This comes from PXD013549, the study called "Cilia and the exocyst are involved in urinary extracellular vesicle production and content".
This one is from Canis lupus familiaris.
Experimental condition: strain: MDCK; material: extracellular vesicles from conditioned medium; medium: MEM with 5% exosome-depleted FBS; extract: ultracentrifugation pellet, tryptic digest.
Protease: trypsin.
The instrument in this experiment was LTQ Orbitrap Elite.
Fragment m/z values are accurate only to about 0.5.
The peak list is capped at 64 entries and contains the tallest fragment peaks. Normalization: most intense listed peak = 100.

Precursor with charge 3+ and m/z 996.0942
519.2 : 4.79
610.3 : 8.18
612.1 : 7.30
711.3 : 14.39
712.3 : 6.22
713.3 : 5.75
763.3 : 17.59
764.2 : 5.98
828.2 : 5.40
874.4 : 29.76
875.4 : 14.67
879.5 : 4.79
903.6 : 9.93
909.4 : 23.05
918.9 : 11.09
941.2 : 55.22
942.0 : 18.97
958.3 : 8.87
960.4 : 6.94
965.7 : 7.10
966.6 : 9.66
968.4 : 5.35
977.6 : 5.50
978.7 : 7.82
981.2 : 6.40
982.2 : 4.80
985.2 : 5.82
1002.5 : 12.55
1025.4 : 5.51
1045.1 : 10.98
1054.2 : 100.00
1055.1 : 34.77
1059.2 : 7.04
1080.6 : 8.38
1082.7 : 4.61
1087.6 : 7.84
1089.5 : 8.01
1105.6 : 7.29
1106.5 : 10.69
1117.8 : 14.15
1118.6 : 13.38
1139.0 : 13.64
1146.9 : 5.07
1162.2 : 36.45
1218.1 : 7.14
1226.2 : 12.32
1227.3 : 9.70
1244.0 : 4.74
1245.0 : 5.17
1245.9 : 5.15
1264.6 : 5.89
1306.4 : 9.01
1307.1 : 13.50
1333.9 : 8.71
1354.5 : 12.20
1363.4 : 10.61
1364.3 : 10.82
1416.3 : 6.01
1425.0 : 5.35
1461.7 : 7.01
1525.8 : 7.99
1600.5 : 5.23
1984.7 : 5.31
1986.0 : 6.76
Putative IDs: {"[Carbamidomethyl]-GFNC[Carbamidomethyl]ESKPEPEETC[Carbamidomethyl]FDKYTGNTYR": "65%", "something else": "35%"}
Observed mass: 2985.261 Da
Ion assignments:
519.2	b4-NH3
610.3	y5
711.3	y6
712.3	y6 iso1
763.3	y12++
874.4	y7
875.4	y7 iso1
909.4	y22+++
941.2	y15++
958.3	y23+++
960.4	b8-NH3
977.6	b8
1002.5	y8
1045.1	y17-H2O++
1054.2	y17++
1089.5	b9-NH3
1106.5	b9
1117.8	y18++
1226.2	y20++
1264.6	y10
1306.4	y21++
1363.4	y22++
1461.7	b12
1525.8	y12
1984.7	b16